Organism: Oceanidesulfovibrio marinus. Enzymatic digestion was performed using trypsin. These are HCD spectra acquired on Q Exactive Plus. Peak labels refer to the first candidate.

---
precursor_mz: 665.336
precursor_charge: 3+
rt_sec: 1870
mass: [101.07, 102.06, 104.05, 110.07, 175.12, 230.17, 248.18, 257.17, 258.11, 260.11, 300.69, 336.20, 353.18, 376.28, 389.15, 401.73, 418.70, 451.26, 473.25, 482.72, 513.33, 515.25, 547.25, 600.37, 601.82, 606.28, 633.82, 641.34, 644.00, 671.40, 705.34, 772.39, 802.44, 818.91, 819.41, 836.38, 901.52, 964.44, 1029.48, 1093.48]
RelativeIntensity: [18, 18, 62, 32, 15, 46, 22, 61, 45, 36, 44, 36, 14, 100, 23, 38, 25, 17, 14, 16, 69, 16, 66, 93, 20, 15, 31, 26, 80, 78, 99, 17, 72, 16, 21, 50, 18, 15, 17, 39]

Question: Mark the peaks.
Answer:
| m/z | ion |
|---|---|
| 101.07 | imm Q |
| 102.06 | imm E |
| 104.05 | imm M |
| 110.07 | imm H |
| 230.17 | cleaved tag |
| 257.17 | y2++ |
| 258.11 | int(QE) |
| 260.11 | int(MQ) |
| 300.69 | y3++ |
| 336.20 | y4++ |
| 376.28 | y1+ |
| 389.15 | int(MQE) |
| 401.73 | y5++ |
| 451.26 | y6++ |
| 513.33 | y2+ |
| 600.37 | y3+ |
| 606.28 | b4+ |
| 641.34 | b5-CH4SO+ |
| 644.00 | precursor-CH4SO+++ |
| 671.40 | y4+ |
| 705.34 | b5+ |
| 772.39 | b6-CH4SO+ |
| 802.44 | y5+ |
| 836.38 | b6+ |
| 901.52 | y6+ |
| 964.44 | b7+ |
| 1029.48 | b8-CH4SO+ |
| 1093.48 | b8+ |

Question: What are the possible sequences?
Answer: [+229.1629]-DM[+15.9949]GGVMQEVMASHK[+229.1629]
Assignment confidence: confident, 99%

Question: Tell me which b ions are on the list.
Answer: b4, b5, b6, b7 and b8.